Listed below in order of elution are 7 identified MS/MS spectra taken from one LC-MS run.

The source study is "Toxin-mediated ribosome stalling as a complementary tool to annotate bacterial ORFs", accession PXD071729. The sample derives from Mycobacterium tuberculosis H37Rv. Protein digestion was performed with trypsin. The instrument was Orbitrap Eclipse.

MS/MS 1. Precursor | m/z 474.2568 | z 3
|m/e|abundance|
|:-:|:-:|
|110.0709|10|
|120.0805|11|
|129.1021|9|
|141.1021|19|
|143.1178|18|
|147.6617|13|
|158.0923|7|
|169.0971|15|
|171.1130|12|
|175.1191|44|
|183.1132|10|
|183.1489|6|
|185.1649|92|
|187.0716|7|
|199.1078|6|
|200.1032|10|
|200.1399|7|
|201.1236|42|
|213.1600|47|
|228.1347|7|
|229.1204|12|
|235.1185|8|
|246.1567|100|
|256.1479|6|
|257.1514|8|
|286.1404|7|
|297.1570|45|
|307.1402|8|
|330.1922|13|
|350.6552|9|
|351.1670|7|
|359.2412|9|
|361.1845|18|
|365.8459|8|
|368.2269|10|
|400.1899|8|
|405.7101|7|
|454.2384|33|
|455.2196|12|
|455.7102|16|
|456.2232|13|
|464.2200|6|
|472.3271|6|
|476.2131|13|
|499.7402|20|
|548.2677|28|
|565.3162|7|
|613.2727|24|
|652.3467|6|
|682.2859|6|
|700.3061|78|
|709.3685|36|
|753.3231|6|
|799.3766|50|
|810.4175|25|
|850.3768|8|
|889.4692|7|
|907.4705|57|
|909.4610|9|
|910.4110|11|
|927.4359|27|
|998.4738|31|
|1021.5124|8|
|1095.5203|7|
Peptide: VLLPAQVSHDDAR (confidence 99%)
Precursor mass error: +1.1 ppm
From protein: Homoserine kinase (thrB, P9WKE7)
Species: Mycobacterium tuberculosis
Residues whose order the peaks leave open: V1-L2
Fragment ions: {"246.1567": "y(2)", "185.1649": "a(2)", "700.3061": "y(6)", "799.3766": "y(7)", "213.1600": "b(2)", "297.1570": "int. PAQ", "175.1191": "y(1)", "998.4738": "y(9)", "548.2677": "y(10)++", "927.4359": "y(8)", "613.2727": "y(5)", "499.7402": "y(9)++", "141.1021": "int. PA-CO", "361.1845": "y(3)", "455.7102": "y(8)-NH3++", "169.0971": "int. PA", "476.2131": "y(4)", "455.2196": "y(8)-H2O++", "910.4110": "y(8)-NH3", "200.1032": "int. AQ", "110.0709": "imm(H)", "350.6552": "y(6)++", "400.1899": "y(7)++", "365.8459": "y(10)+++", "307.1402": "y(5)++", "158.0923": "y(1)-NH3", "200.1399": "int. QV-CO", "228.1347": "int. QV", "187.0716": "int. DA", "1095.5203": "y(10)", "464.2200": "y(8)++", "682.2859": "y(6)-H2O", "652.3467": "y(12)-H2O++"}
Looks chimeric with: VEGLNPTGSFKDR/3 at m/z 473.91, with b(2) 229.1204, b(3) 286.1404, y(4) 565.3162, y(6) 709.3685, y(7) 810.4175, y(8) 907.4705, y(9) 1021.5124

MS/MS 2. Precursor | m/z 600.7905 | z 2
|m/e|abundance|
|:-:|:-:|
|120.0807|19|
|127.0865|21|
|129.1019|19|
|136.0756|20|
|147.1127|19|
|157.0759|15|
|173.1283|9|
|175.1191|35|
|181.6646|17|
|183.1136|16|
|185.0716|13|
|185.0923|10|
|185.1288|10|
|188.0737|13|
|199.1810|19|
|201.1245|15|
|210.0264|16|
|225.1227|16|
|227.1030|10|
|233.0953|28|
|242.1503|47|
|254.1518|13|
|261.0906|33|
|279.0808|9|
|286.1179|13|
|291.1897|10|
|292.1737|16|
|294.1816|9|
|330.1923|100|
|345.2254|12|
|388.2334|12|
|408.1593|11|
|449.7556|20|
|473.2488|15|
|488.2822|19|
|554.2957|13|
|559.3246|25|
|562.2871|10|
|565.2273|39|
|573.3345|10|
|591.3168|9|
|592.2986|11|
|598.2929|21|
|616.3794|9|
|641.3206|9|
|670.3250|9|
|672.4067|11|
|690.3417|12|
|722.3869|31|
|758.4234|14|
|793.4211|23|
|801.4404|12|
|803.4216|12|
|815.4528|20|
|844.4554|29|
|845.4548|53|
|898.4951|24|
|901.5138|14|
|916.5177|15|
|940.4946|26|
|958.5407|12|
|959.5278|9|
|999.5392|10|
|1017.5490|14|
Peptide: MEFAYAGGGLGK (confidence 99%)
Precursor mass error: +1.6 ppm
From protein: Possible arylsulfatase AtsD (Aryl-sulfate sulphohydrolase) (Arylsulphatase) (atsD, I6XVW9)
Species: Mycobacterium tuberculosis
Residues whose order the peaks leave open: M1-E2, G7-G11
Fragment ions: {"261.0906": "b(2)", "722.3869": "y(8)", "233.0953": "a(2)", "940.4946": "y(10)", "559.3246": "y(7)", "793.4211": "y(9)", "136.0756": "imm(Y)", "488.2822": "y(6)", "120.0807": "imm(F)", "147.1127": "y(1)", "129.1019": "y(1)-H2O", "408.1593": "b(3)"}
Looks chimeric with: VTTPEVLDVAR/2 at m/z 600.34, with y(1) 175.1191, b(2) 201.1245, y(3) 345.2254, y(5) 573.3345, y(6) 672.4067, y(8) 898.4951

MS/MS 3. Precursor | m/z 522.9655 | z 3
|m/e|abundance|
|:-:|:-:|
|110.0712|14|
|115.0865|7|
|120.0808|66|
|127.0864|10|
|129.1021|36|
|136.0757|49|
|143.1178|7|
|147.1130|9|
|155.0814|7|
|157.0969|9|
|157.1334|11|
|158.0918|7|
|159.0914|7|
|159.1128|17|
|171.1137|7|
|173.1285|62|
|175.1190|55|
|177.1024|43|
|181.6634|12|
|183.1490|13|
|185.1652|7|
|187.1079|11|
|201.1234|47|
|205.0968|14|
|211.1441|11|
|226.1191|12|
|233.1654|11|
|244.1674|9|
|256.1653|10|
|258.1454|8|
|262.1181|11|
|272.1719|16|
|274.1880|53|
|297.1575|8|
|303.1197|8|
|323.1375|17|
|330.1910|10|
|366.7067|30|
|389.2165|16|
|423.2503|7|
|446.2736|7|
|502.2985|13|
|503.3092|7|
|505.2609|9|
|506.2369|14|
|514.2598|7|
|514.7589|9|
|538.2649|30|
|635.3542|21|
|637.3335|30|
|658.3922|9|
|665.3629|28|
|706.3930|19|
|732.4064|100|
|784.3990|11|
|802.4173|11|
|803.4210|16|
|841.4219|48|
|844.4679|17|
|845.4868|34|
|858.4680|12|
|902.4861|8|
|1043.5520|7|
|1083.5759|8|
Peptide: SVALIPQAEAAVIER (confidence 90%)
Precursor mass error: -1.9 ppm
From protein: Uncharacterized protein Rv1488 (Rv1488, P9WPR9)
Species: Mycobacterium tuberculosis
Residues whose order the peaks leave open: S1-V2, P6-Q7, A8-E9, A10-E14
Fragment ions: {"175.1190": "y(1)", "159.1128": "a(2)", "858.4680": "y(8)", "187.1079": "b(2)", "658.3922": "y(6)", "258.1454": "b(3)", "1083.5759": "y(10)", "158.0918": "y(1)-NH3"}

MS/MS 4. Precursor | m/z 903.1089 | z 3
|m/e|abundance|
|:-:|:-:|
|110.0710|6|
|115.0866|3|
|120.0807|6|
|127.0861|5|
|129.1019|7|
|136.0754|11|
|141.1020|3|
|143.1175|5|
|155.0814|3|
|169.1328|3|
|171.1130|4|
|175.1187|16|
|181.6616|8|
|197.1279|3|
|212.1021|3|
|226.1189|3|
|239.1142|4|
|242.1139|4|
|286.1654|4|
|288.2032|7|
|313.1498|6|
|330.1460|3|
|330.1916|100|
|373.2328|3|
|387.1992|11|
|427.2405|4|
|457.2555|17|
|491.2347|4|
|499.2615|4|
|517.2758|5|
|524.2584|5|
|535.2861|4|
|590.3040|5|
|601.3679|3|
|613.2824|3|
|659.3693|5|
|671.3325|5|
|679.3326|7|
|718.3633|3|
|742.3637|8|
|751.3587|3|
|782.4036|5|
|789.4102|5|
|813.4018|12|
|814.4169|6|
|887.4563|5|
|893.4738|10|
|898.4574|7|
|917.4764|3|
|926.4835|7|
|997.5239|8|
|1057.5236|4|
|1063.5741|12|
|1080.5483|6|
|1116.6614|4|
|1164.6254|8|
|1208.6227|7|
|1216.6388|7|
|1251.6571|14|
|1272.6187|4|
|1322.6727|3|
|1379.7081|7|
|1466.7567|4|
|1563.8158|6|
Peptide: GLAPGGHAAVGAAQGGYGAM[Oxidation]ALAAFHPDR (confidence 90%)
Precursor mass error: -1.3 ppm
From protein: MPT51/MPB51 antigen (mpt51, P9WQN7)
Species: Mycobacterium tuberculosis
Residues whose order the peaks leave open: G1-L2, A3-H7, A8-Y17, G18-M20, P27-D28
Fragment ions: {"175.1187": "y(1)", "813.4018": "y(7)", "136.0754": "imm(Y)", "387.1992": "y(3)", "997.5239": "y(9)", "742.3637": "y(6)", "1208.6227": "y(12)-CH4SO", "926.4835": "y(8)", "120.0807": "imm(F)", "110.0710": "imm(H)", "524.2584": "y(4)", "590.3040": "b(7)", "671.3325": "y(5)", "143.1175": "a(2)", "171.1130": "b(2)", "491.2347": "int. PGGHAA", "499.2615": "y(9)++", "1272.6187": "y(12)", "212.1021": "int. PGG", "718.3633": "b(17)++", "226.1189": "int. APG"}

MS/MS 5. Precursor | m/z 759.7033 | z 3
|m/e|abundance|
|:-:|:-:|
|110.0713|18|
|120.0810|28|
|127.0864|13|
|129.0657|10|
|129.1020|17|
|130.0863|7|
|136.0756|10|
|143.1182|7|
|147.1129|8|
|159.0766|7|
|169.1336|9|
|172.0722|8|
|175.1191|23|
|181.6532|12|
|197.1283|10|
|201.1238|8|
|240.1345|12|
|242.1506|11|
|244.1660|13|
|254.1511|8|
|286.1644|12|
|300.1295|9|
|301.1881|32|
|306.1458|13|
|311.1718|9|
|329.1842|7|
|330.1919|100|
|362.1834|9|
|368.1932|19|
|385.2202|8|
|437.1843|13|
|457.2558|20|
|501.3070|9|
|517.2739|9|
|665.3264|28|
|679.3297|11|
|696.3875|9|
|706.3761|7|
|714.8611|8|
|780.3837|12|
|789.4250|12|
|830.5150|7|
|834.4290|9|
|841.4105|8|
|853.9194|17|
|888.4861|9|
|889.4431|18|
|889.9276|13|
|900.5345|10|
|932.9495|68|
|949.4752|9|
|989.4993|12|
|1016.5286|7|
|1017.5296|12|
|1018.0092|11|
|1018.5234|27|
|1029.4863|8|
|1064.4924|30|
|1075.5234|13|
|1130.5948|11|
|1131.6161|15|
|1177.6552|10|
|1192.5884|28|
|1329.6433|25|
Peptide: GANGISAFMVHKDDEGFTVGPK (confidence 99%)
Precursor mass error: -0.7 ppm
From protein: Probable acyl-CoA dehydrogenase FadE25 (fadE25, P9WQG1)
Species: Mycobacterium tuberculosis
Residues whose order the peaks leave open: G1-A2, E15-F17, T18-V19
Fragment ions: {"932.9495": "y(17)++", "301.1881": "y(3)", "1064.4924": "y(10)", "665.3264": "y(12)++", "120.0810": "imm(F)", "1192.5884": "y(11)", "1329.6433": "y(12)", "110.0713": "imm(H)", "889.4431": "y(16)++", "853.9194": "y(15)++", "129.1020": "y(1)-H2O", "306.1458": "int. SAF", "244.1660": "y(2)", "437.1843": "int. SAFM", "989.4993": "y(18)++", "780.3837": "y(14)++", "1018.0092": "y(19)++", "242.1506": "y(5)-H2O++", "129.0657": "b(2)", "501.3070": "y(5)", "834.4290": "y(8)", "300.1295": "b(4)", "949.4752": "y(9)", "254.1511": "int. VGP", "714.8611": "y(13)++", "147.1129": "y(1)", "201.1238": "int. IS", "172.0722": "int. NG", "329.1842": "int. GISA", "130.0863": "y(1)-NH3", "159.0766": "int. SA"}

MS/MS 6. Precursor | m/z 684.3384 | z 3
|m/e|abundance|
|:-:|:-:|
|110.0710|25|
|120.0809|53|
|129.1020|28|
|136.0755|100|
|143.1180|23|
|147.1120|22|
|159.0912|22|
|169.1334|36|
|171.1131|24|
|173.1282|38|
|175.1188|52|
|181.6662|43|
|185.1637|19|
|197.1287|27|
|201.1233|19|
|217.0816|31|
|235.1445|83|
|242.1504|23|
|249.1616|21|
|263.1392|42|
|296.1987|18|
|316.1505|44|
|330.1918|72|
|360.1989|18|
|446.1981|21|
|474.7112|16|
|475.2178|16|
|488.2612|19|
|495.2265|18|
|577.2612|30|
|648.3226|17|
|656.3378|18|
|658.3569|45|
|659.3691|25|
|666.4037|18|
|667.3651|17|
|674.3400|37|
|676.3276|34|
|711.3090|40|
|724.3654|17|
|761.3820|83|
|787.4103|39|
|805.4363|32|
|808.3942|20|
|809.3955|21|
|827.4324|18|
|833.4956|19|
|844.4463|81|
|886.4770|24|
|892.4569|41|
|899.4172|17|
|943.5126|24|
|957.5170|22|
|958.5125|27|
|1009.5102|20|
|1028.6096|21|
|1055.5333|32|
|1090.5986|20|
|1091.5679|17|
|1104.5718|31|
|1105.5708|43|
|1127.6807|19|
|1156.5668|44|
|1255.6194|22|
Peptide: M[Oxidation]SFITDPTGAAVGLWQANR (confidence 99%)
Precursor mass error: -0.4 ppm
From protein: Putative glyoxylase CFP32 (cfp32, P9WIR3)
Species: Mycobacterium tuberculosis
Residues whose order the peaks leave open: M1-I4, T5-D6, P7-A11, A17-N18
Fragment ions: {"844.4463": "y(7)", "120.0809": "imm(F)", "175.1188": "y(1)", "711.3090": "b(6)", "787.4103": "y(6)", "674.3400": "y(5)", "943.5126": "y(8)", "242.1504": "int. AAV", "159.0912": "imm(W)", "488.2612": "y(4)", "360.1989": "y(3)", "495.2265": "b(4)"}

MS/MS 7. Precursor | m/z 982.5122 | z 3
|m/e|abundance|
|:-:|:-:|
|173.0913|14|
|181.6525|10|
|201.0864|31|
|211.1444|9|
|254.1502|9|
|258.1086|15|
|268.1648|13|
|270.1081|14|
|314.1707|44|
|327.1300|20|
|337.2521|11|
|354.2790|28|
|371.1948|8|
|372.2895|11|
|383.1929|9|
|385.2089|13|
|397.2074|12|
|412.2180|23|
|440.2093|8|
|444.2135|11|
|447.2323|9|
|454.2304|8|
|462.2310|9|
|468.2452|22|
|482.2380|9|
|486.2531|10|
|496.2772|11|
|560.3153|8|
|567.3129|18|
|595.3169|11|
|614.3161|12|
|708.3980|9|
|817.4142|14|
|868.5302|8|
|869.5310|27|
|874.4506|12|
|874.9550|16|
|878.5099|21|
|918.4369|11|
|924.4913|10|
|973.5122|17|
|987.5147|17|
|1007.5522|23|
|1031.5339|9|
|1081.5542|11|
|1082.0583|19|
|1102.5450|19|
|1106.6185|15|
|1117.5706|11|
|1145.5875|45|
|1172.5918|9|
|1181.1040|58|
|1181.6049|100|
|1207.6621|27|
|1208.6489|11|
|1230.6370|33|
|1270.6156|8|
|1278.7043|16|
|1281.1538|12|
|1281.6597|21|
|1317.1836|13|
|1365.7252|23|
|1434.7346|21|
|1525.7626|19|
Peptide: AELATVAGATDVVLAEGFKDAVQELTNGR (confidence 99%)
Precursor mass error: +0.2 ppm
From protein: Probable NADPH quinone oxidoreductase FadB4 (NADPH:quinone reductase) (Zeta-crystallin) (fadB4, P95185)
Species: Mycobacterium tuberculosis
Residues whose order the peaks leave open: A1-E2, G8-A9, T10-D11, L14-E16, G17-F18, A21-V22, Q23-E24, T26-R29
Fragment ions: {"1181.6049": "y(23)++ isotope", "1181.1040": "y(23)++", "1145.5875": "y(22)++", "314.1707": "b(3)", "1230.6370": "y(11)", "201.0864": "b(2)", "468.2452": "b(5)-H2O", "1281.6597": "y(25)++ isotope", "1434.7346": "y(13)", "1082.0583": "y(20)++ isotope", "1102.5450": "y(10)", "567.3129": "b(6)-H2O", "987.5147": "y(9)", "973.5122": "y(18)++", "874.9550": "y(16)++ isotope", "258.1086": "int. AEG", "173.0913": "a(2)", "817.4142": "y(7)", "385.2089": "b(4)", "1281.1538": "y(25)++", "874.4506": "y(16)++", "1081.5542": "y(20)++", "486.2531": "b(5)", "462.2310": "int. EGFK", "1172.5918": "y(23)-NH3++", "447.2323": "y(4)", "560.3153": "y(5)", "371.1948": "int. QEL"}